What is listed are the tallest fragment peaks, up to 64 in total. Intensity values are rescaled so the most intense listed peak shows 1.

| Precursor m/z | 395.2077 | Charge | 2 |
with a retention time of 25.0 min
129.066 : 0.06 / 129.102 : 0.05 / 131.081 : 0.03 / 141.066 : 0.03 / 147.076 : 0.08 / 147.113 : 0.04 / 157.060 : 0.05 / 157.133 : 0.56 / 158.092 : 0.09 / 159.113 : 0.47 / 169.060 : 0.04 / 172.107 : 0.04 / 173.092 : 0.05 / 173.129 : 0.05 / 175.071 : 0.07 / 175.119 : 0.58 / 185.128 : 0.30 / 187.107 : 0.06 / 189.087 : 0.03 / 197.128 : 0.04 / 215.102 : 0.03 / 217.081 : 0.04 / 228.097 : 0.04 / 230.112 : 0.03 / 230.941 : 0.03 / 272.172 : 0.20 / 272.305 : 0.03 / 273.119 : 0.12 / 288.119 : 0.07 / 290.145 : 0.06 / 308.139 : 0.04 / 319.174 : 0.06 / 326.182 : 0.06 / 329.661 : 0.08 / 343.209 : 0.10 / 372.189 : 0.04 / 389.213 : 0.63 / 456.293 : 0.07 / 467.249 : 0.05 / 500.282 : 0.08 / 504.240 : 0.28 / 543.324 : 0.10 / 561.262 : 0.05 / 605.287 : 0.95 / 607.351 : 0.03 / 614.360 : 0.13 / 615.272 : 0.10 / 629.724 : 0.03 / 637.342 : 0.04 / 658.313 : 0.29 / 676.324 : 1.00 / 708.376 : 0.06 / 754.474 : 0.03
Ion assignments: 157.133 [a2], 158.092 [y1-NH3], 173.092 [int. AT], 175.119 [y1], 185.128 [b2], 187.107 [int. DV-CO], 189.087 [int. TD-CO], 215.102 [int. DV], 217.081 [int. TD], 273.119 [y2-NH3], 288.119 [int. ATD], 290.145 [y2], 329.661 [y6-H2O 2+], 372.189 [y3-NH3], 389.213 [y3], 504.240 [y4], 605.287 [y5], 658.313 [y6-H2O], 676.324 [y6]
Rank 1: IATDVDR
P(correct): 0.99
Alternative assignments: n/a
Modifications: none; Molecular formula: C32H56N10O13; Calculated mass: 788.4028 Da; Error: -2.5 ppm; Bonds covered: 6 of 6; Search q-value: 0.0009; Measured neutral mass: 788.401 Da; Order taken from the database: none

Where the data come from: The sample was prepared from Marchantia polymorpha. Digestion of the proteins employed trypsin. The mass spectrometer used was Orbitrap Exploris 480, with HCD as the fragmentation method.